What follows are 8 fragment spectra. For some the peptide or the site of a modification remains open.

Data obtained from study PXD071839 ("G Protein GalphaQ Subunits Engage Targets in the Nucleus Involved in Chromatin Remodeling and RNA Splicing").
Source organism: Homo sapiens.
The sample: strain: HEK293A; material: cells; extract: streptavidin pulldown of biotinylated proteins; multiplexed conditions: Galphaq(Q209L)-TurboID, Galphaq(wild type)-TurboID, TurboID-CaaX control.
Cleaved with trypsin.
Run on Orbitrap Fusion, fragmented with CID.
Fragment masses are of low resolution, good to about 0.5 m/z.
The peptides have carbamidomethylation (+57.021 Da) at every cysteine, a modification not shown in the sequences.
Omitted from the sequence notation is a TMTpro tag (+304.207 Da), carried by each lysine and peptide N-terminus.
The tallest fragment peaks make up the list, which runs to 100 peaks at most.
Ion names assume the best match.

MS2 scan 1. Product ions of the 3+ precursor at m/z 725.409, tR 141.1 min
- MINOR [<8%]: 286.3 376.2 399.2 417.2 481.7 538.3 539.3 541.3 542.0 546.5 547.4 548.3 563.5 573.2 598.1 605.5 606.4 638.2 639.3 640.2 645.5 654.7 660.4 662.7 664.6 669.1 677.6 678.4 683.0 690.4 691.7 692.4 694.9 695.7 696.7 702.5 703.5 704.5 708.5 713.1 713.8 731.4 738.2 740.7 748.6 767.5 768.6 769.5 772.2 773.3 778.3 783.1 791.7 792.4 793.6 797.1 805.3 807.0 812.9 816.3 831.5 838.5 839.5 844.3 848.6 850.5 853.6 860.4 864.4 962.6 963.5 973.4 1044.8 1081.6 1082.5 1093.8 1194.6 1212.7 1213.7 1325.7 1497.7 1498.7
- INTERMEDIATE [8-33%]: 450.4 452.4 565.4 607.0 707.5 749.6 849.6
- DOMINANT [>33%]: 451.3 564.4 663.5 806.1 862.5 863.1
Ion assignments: 451.3 -> y1, 452.4 -> y1 iso1, 539.3 -> b2, 541.3 -> b7²⁺, 564.4 -> y2, 565.4 -> y2 iso1, 607.0 -> b8²⁺, 663.5 -> b9²⁺, 669.1 -> y9²⁺, 677.6 -> y3, 678.4 -> y3 iso1, 704.5 -> y10²⁺, 749.6 -> b11²⁺, 767.5 -> b4, 768.6 -> b4 iso1, 792.4 -> y4, 797.1 -> b12-H2O²⁺, 806.1 -> b12²⁺, 831.5 -> y5-H2O, 838.5 -> b5, 839.5 -> b5 iso1, 849.6 -> y5, 850.5 -> y5 iso1, 853.6 -> b13-H2O²⁺, 862.5 -> b13²⁺, 962.6 -> y6, 963.5 -> y6 iso1, 1081.6 -> b7, 1082.5 -> b7 iso1, 1212.7 -> b8, 1213.7 -> b8 iso1, 1497.7 -> b11, 1498.7 -> b11 iso1
Peptide matches:
1. AYVEAN(deam)QMLGDLIK - low, 60%
2. AYVEANQ(deam)MLGDLIK - very low, 35%
The doubt is over which residue is modified.

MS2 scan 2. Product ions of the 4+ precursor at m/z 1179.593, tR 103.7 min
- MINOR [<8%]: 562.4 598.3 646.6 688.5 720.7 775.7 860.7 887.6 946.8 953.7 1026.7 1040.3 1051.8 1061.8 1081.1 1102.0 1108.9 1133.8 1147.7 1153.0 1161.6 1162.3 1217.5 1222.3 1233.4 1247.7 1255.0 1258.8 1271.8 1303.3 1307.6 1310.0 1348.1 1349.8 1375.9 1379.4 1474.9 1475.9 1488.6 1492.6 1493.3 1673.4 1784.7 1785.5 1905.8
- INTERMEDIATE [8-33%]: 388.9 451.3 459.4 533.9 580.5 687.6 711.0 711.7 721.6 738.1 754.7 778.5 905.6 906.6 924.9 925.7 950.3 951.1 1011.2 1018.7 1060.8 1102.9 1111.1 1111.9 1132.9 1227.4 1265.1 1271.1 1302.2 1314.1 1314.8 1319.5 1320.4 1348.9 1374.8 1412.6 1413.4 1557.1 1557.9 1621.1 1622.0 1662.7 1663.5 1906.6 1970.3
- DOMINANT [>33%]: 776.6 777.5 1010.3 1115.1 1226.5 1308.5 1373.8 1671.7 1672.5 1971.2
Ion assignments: 388.9 -> y4²⁺, 451.3 -> y1, 533.9 -> b4²⁺, 580.5 -> y2, 646.6 -> b7²⁺, 687.6 -> y9²⁺, 711.0 -> b8²⁺, 738.1 -> y10²⁺, 754.7 -> b9²⁺, 776.6 -> y4, 777.5 -> y4 iso1, 860.7 -> b11²⁺, 887.6 -> y5-H2O, 905.6 -> y5, 906.6 -> y5 iso1, 924.9 -> b12²⁺, 946.8 -> y13²⁺, 953.7 -> b13²⁺, 1010.3 -> b14²⁺, 1018.7 -> y6, 1060.8 -> b15²⁺, 1111.1 -> b16²⁺, 1132.9 -> y17²⁺, 1147.7 -> y7, 1226.5 -> b18²⁺, 1247.7 -> y19²⁺, 1255.0 -> b19²⁺, 1258.8 -> y8-H2O, 1319.5 -> b20²⁺, 1348.1 -> b21²⁺, 1348.9 -> y21²⁺, 1373.8 -> y9, 1374.8 -> y9 iso1, 1412.6 -> b22²⁺, 1474.9 -> y10, 1475.9 -> y10 iso1, 1492.6 -> b23²⁺, 1557.1 -> b24²⁺, 1621.1 -> b25²⁺, 1671.7 -> b26²⁺, 1784.7 -> b28²⁺, 1970.3 -> b31²⁺
Peptide matches:
1. EVTKGPAESPDEGITTTEGEGECEQTPEELEPVEK isolated at M+1 - very low, 20%
2. EVTKGPAESPDEGITTTEGEGECEQ(deam)TPEELEPVEK - very low, 15%
The 1 Da shift has two readings: isotope or deamidation.

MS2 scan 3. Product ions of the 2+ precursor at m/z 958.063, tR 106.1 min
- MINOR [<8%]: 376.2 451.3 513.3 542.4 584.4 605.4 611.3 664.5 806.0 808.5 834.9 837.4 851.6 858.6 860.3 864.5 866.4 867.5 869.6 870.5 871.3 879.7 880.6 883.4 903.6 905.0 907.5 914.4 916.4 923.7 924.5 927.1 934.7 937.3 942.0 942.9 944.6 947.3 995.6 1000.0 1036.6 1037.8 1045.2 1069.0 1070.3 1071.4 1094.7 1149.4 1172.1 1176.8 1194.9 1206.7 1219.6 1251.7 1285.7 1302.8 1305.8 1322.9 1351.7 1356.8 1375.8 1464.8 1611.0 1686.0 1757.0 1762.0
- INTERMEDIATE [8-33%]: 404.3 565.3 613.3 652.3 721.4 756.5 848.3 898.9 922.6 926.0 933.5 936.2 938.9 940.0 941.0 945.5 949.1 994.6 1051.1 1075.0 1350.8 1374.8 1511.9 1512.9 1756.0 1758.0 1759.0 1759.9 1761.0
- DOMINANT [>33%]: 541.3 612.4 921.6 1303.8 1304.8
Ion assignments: 404.3 -> b1, 451.3 -> y1, 513.3 -> a2, 541.3 -> b2, 542.4 -> b2 iso1, 565.3 -> y3, 584.4 -> a3, 612.4 -> b3, 613.3 -> b3 iso1, 652.3 -> y11²⁺, 664.5 -> y4, 721.4 -> y5, 756.5 -> y13²⁺, 808.5 -> y6, 851.6 -> a6, 879.7 -> b6, 903.6 -> y7-H2O, 921.6 -> y7, 922.6 -> y7 iso1, 949.1 -> p-H2O²⁺, 994.6 -> b7, 995.6 -> b7 iso1, 1036.6 -> y8, 1206.7 -> y10, 1251.7 -> b10, 1285.7 -> y11-H2O, 1303.8 -> y11, 1304.8 -> y11 iso1, 1350.8 -> b11, 1351.7 -> b11 iso1, 1356.8 -> y12-H2O, 1374.8 -> y12, 1375.8 -> y12 iso1, 1464.8 -> b13, 1511.9 -> y13, 1512.9 -> y13 iso1
Peptide matches:
1. VHAPGLN(deam)LSGVGGK - high, 99%

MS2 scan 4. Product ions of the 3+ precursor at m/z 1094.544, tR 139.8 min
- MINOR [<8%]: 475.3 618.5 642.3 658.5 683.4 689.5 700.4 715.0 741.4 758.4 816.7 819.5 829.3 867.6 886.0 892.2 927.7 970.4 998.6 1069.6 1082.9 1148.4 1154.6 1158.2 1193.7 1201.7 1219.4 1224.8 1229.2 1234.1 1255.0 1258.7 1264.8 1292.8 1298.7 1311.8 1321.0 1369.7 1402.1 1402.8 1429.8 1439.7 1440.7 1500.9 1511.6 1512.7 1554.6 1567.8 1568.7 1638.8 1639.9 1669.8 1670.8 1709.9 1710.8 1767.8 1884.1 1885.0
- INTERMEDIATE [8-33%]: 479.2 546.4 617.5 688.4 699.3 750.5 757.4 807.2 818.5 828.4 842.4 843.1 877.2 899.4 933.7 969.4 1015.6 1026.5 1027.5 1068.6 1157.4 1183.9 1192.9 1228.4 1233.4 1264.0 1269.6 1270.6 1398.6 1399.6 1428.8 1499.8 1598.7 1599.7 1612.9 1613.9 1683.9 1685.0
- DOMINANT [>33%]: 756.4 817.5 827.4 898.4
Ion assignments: 475.3 -> b2, 479.2 -> y4, 546.4 -> b3, 617.5 -> b4, 618.5 -> b4 iso1, 642.3 -> y5, 688.4 -> b5, 689.5 -> b5 iso1, 699.3 -> y6, 700.4 -> y6 iso1, 750.5 -> b14²⁺, 756.4 -> y7, 757.4 -> y7 iso1, 807.2 -> b15²⁺, 817.5 -> b6, 818.5 -> b6 iso1, 827.4 -> y8, 828.4 -> y8 iso1, 842.4 -> b16²⁺, 877.2 -> b17-H2O²⁺, 898.4 -> y9, 899.4 -> y9 iso1, 927.7 -> y19²⁺, 933.7 -> b18-H2O²⁺, 969.4 -> y10, 970.4 -> y10 iso1, 1015.6 -> b8, 1026.5 -> y11, 1027.5 -> y11 iso1, 1068.6 -> b9-H2O, 1069.6 -> b9-H2O iso1, 1154.6 -> y12, 1157.4 -> b22²⁺, 1192.9 -> b23²⁺, 1201.7 -> b10, 1228.4 -> b24²⁺, 1233.4 -> y26²⁺, 1258.7 -> b11, 1264.0 -> b25²⁺, 1269.6 -> y13, 1270.6 -> y13 iso1, 1298.7 -> b12-NH3, 1311.8 -> b27-H2O²⁺, 1398.6 -> y14, 1399.6 -> y14 iso1, 1428.8 -> b13, 1429.8 -> b13 iso1, 1499.8 -> b14, 1500.9 -> b14 iso1, 1511.6 -> y15, 1512.7 -> y15 iso1, 1598.7 -> y16, 1599.7 -> y16 iso1, 1612.9 -> b15, 1613.9 -> b15 iso1, 1669.8 -> y17, 1670.8 -> y17 iso1, 1683.9 -> b16, 1685.0 -> b16 iso1, 1884.1 -> b18, 1885.0 -> b18 iso1
Peptide matches:
1. GLAAAEPTAN(deam)GGLALASIEDQGAAAGGYCGSR - fairly high, 95%

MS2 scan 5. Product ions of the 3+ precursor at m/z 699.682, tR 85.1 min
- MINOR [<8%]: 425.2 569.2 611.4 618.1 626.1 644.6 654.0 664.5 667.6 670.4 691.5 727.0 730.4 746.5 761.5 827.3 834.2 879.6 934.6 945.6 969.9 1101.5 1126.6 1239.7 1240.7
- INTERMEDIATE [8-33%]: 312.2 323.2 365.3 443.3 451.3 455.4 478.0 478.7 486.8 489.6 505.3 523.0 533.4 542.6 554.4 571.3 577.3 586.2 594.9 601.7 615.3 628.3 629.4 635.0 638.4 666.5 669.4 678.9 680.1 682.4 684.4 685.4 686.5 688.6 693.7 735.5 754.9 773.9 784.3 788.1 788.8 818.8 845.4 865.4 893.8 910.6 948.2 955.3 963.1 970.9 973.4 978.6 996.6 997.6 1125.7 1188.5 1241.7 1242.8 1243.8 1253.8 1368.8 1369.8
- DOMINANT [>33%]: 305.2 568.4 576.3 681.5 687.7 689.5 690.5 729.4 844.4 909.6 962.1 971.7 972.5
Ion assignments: none
Peptide matches: none found

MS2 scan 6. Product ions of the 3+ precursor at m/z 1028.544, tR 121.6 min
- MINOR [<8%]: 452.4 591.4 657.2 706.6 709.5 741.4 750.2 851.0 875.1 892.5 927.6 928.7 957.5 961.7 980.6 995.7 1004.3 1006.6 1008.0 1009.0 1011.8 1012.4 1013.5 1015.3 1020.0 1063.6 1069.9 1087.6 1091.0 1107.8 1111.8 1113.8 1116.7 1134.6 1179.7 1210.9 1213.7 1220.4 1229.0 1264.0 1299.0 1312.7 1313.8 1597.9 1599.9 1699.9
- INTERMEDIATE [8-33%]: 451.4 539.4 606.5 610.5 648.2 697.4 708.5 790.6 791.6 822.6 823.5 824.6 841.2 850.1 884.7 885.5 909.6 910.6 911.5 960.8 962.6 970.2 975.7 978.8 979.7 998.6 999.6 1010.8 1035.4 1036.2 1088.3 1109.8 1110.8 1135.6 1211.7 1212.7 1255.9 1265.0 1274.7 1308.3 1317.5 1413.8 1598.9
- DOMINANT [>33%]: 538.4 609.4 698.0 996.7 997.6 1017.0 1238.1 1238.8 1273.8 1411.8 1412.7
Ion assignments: 451.4 -> y1, 538.4 -> y2, 591.4 -> y3-H2O, 609.4 -> y3, 610.5 -> y3 iso1, 708.5 -> y4, 709.5 -> y4 iso1, 741.4 -> b12-H2O²⁺, 822.6 -> y5, 823.5 -> y5 iso1, 892.5 -> y6-NH3, 909.6 -> y6, 910.6 -> y6 iso1, 996.7 -> y7, 997.6 -> y7 iso1, 1088.3 -> b19²⁺, 1109.8 -> y8, 1179.7 -> b21-H2O²⁺, 1210.9 -> y9, 1238.1 -> b22²⁺, 1273.8 -> b23²⁺, 1313.8 -> b10, 1317.5 -> b24²⁺, 1598.9 -> b13, 1599.9 -> b13 iso1, 1699.9 -> b14
Peptide matches:
1. M(ox)SGDLSSN(deam)VTVSVTSSTISSNVASK - medium, 70%
2. M(ox)SGDLSSNVTVSVTSSTISSN(deam)VASK - very low, 10%
3. M(ox)SGDLSSNVTVSVTSSTISSNVASK isolated at M+1 - very low, 10%

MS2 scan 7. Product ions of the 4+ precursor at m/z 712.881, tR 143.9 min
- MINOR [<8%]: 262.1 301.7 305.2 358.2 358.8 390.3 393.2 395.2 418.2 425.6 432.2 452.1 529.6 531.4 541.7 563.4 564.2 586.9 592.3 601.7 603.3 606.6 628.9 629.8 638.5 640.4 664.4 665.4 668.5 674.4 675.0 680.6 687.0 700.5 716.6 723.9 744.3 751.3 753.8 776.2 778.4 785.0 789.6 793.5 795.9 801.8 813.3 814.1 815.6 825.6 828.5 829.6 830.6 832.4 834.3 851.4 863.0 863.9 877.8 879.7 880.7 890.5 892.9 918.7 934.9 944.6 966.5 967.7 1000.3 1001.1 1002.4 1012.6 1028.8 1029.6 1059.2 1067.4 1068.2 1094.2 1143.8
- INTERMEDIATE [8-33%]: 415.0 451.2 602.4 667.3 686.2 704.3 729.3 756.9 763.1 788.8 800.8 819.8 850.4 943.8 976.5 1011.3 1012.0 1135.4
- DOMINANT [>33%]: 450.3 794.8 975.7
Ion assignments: 393.2 -> y3, 415.0 -> b5²⁺, 418.2 -> b1, 450.3 -> y4, 451.2 -> y4 iso1, 531.4 -> b2, 563.4 -> y5, 564.2 -> y5 iso1, 602.4 -> b3, 603.3 -> b3 iso1, 664.4 -> y6, 665.4 -> y6 iso1, 828.5 -> b5, 829.6 -> b5 iso1, 850.4 -> y8, 851.4 -> y8 iso1, 879.7 -> b14²⁺, 943.8 -> b15²⁺, 975.7 -> y18²⁺, 1000.3 -> b16²⁺, 1011.3 -> y19²⁺, 1028.8 -> b17²⁺, 1143.8 -> b19²⁺
Peptide matches:
1. LIALLAN(deam)GEFHSGEQLGETLGMSR - fairly high, 95%

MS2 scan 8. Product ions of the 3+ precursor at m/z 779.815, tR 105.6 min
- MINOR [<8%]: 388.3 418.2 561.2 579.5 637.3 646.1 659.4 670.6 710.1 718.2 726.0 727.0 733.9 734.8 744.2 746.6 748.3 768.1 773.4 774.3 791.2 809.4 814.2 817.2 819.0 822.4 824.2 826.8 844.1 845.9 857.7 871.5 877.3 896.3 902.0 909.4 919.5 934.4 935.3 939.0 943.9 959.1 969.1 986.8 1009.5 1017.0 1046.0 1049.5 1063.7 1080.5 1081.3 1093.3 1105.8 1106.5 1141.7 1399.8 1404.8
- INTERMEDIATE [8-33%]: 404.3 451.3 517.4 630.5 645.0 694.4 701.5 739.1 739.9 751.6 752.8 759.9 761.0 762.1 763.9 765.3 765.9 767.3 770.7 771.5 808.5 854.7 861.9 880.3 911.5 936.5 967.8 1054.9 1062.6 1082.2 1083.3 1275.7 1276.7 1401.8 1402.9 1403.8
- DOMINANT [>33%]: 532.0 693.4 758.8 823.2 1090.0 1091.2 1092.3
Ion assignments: 404.3 -> b1, 451.3 -> y1, 517.4 -> b2, 532.0 -> b4²⁺, 579.5 -> y2, 630.5 -> b3, 645.0 -> b6²⁺, 693.4 -> y3, 694.4 -> y3 iso1, 701.5 -> b7²⁺, 765.9 -> b8²⁺, 808.5 -> y4, 809.4 -> y4 iso1, 823.2 -> b9²⁺, 854.7 -> y9²⁺, 880.3 -> b10²⁺, 911.5 -> y10²⁺, 919.5 -> y5-NH3, 936.5 -> y5, 967.8 -> y11²⁺, 1049.5 -> y6, 1062.6 -> b4, 1063.7 -> b4 iso1, 1275.7 -> y8, 1276.7 -> y8 iso1, 1401.8 -> b7
Peptide matches:
1. VLIKPEIQN(deam)NQK - medium, 75%
2. VLIKPEIQNN(deam)QK - very low, 25%
The doubt is over which residue is modified.